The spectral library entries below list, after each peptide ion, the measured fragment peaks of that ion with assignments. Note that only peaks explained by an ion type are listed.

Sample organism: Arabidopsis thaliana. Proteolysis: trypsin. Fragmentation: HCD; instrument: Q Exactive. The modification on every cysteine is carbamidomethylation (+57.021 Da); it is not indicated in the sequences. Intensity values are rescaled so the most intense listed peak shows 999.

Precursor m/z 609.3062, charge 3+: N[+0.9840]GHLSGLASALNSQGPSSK
171.113	125	internal GL
201.123	79	internal LS
228.135	84	internal LN
234.145	75	y2
310.115	74	b3
400.224	85	y4-H2O
410.701	217	b9-H2O++
418.229	167	y4
419.707	161	b9++
423.199	88	b4
446.220	389	b10-H2O++
450.726	78	y9-NH3++
455.226	123	b10++
459.239	121	y9++
475.250	447	y5
510.233	79	b5
567.252	72	b6
586.285	111	y6-NH3
603.305	213	y6
612.306	87	b13++
649.841	85	y14-H2O++
680.336	391	b7
690.343	448	y7
751.372	339	b8
786.377	96	y8-H2O
787.360	240	y8-NH3
804.384	999	y8
820.393	398	b9-H2O
838.400	236	b9
891.432	319	b10-H2O
900.442	177	y9-NH3
909.441	480	b10
917.468	360	y9
1022.527	115	b11
Confidence: high

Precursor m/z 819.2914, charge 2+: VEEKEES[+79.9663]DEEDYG
201.123	282	a2
227.066	50	internal DE-H2O
229.118	394	b2
239.102	830	y2
240.134	50	internal EK-H2O
245.077	74	internal DE
251.102	369	internal DY-CO
258.145	41	internal EK
259.092	50	internal EE
279.097	263	internal DY
354.129	119	y3
358.161	78	b3
486.255	46	b4
529.219	77	b9-H3PO4++
578.209	69	b9++
593.740	108	b10-H3PO4++
597.287	59	b5-H2O
615.299	176	b5
651.254	494	b11-H3PO4++
691.236	60	b11-H2O++
700.241	510	b11++
732.785	180	b12-H3PO4++
744.341	195	b6
770.302	209	parent-H3PO4++
781.777	67	b12++
810.292	122	parent-H2O++
810.782	85	parent-NH3++
813.362	93	b7-H3PO4
928.390	80	b8-H3PO4
1026.364	82	b8
1057.430	152	b9-H3PO4
1155.406	102	b9
1186.474	218	b10-H3PO4
1284.451	216	b10
1301.502	689	b11-H3PO4
1381.478	61	b11-H2O
1399.479	999	b11
Confidence: high

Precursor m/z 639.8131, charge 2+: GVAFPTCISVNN
133.061	525	y1
157.097	437	b2
228.134	999	b3
229.093	98	y2-H2O
230.078	292	y2-NH3
247.104	706	y2
347.207	299	a4
359.138	117	internal PTC
375.203	154	b4
433.204	190	y4
472.222	244	internal PTCI
559.256	119	internal PTCIS
658.326	125	internal PTCISV
846.421	123	b8
887.396	206	y8-NH3
904.420	485	y8
1032.516	106	b10
Confidence: high

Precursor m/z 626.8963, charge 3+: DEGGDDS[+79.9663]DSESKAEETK
217.082	903	a2
230.149	35	y2-H2O
245.077	660	b2
248.160	161	y2
284.088	45	b3-H2O
302.098	68	b3
359.193	37	y3-H2O
396.711	37	y7++
504.746	51	y9++
506.246	51	y4
545.541	56	y15+++
562.259	57	y10++
577.283	105	y5
596.771	55	y11-H3PO4++
621.226	47	parent-NH3+++
645.758	50	y11++
654.284	197	y12-H3PO4++
703.274	76	y12++
711.797	141	y13-H3PO4++
740.305	159	y14-H3PO4++
760.789	98	y13++
768.818	827	y15-H3PO4++
789.292	140	y14++
809.302	86	y15-NH3++
817.806	999	y15++
921.454	39	y8
1008.493	68	y9
Confidence: high

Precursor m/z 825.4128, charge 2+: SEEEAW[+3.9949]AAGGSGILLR
173.092	107	internal EA-CO
175.119	253	y1
189.087	110	a2
199.181	126	internal IL-CO
201.087	261	internal EA
217.082	240	b2
227.176	73	internal IL
259.093	159	internal EE
288.204	96	y2
330.129	104	internal EEA
346.124	179	b3
401.287	144	y3
457.158	85	b4-H2O
475.167	198	b4
528.193	118	b5-H2O
546.205	231	b5
571.394	86	y5
715.446	183	y7
736.277	89	b6
772.468	915	y8
789.304	109	b7-H2O
807.313	193	b7
816.411	176	parent-H2O++
843.506	999	y9
878.357	109	b8
914.543	896	y10
1087.583	78	y11-NH3
1104.616	611	y11
1175.656	304	y12
1304.705	93	y13
Confidence: fairly high